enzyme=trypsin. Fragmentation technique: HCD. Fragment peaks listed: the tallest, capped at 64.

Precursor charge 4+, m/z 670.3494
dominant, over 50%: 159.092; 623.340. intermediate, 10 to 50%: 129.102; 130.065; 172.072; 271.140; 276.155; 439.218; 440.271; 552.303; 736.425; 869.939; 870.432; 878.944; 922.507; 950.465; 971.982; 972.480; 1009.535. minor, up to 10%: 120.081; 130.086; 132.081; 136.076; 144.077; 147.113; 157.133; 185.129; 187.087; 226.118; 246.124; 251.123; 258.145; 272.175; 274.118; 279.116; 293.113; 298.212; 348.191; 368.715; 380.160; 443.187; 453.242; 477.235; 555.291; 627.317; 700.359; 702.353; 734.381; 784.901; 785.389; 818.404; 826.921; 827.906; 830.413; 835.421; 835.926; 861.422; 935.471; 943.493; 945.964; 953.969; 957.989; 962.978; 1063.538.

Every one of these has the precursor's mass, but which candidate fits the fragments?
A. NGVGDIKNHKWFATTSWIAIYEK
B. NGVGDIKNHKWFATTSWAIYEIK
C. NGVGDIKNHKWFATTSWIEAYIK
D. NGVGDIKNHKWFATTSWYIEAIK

A (NGVGDIKNHKWFATTSWIAIYEK).

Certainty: high
Explained peaks: 120.081 imm. F; 129.102 y1-H2O; 130.086 y1-NH3; 136.076 imm. Y; 144.077 a2; 147.113 y1; 157.133 internal IA-CO; 159.092 imm. W; 172.072 b2; 185.129 internal IA; 246.124 internal SW-CO; 258.145 y2-H2O; 271.140 b3; 274.118 internal SW; 276.155 y2; 293.113 internal YE; 298.212 internal IAI; 348.191 internal AIY; 368.715 y6 2+; 439.218 y3; 443.187 b5; 453.242 y7-NH3 2+; 477.235 internal AIYE; 552.303 y4; 623.340 y5; 734.381 b13 2+; 736.425 y6; 784.901 b14 2+; 835.421 b15 2+; 835.926 b15 2+ 13C; 869.939 b16-H2O 2+; 870.432 b16-NH3 2+; 878.944 b16 2+; 922.507 y7; 935.471 b9; 962.978 b17-H2O 2+; 971.982 b17 2+; 972.480 b17 2+ 13C; 1009.535 y8